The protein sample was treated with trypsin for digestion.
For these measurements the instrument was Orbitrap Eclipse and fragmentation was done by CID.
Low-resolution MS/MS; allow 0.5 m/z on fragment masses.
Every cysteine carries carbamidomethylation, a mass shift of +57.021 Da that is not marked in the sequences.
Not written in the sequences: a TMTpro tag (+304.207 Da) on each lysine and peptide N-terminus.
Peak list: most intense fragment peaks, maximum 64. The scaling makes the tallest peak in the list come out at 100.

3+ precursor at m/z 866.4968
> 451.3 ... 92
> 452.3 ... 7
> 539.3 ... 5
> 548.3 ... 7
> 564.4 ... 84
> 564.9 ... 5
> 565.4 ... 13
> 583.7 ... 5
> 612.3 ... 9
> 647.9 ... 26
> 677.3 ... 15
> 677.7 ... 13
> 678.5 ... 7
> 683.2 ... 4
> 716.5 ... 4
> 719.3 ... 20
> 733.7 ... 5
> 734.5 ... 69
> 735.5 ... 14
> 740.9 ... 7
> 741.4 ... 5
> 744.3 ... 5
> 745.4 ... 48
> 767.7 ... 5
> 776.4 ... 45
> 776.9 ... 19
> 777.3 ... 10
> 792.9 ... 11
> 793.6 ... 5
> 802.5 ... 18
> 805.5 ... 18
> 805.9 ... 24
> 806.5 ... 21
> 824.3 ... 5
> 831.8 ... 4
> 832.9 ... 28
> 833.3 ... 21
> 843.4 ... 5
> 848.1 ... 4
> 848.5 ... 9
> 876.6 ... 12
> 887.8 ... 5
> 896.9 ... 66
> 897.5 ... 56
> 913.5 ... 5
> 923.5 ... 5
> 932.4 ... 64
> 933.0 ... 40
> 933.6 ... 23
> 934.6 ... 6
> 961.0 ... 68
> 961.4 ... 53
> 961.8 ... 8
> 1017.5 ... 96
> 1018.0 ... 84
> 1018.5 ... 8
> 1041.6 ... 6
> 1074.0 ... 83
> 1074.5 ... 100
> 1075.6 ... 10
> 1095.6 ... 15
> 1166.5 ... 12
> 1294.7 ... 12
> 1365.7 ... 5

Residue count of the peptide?
It contains 22 residues.

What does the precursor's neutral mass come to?
2596.469 Da [(m/z − 1.00728) × 3].

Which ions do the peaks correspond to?
y1 = 451.3, y2 = 564.4, y3 = 677.3, y4 = 734.5, y5 = 805.5, y6 = 876.6, b8 = 1095.6, b9 = 1166.5, b10²⁺ = 612.3, b11 = 1294.7, b11²⁺ = 647.9, b12 = 1365.7, b13²⁺ = 740.9, b14²⁺ = 776.4, b15²⁺ = 832.9, b17²⁺ = 896.9, b18²⁺ = 932.4, b19²⁺ = 961.0, b20²⁺ = 1017.5, b21²⁺ = 1074.5, b18-H2O²⁺ = 923.5, y15-NH3²⁺ or y15-H2O²⁺ = 792.9, y1 isotope = 452.3, y4 isotope = 735.5

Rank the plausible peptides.
SGLAFDTVAGAADALGAAGLIK (99%)

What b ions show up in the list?
b8, b9, b10, b11, b12, b13, b14, b15, b17, b18, b19, b20 and b21.

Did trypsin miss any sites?
No.

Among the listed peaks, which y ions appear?
y1, y2, y3, y4, y5 and y6.

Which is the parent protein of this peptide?
Protein containing aminopeptidase domain (KY5_0152c, A0A291Q0F9), residues 402 to 423.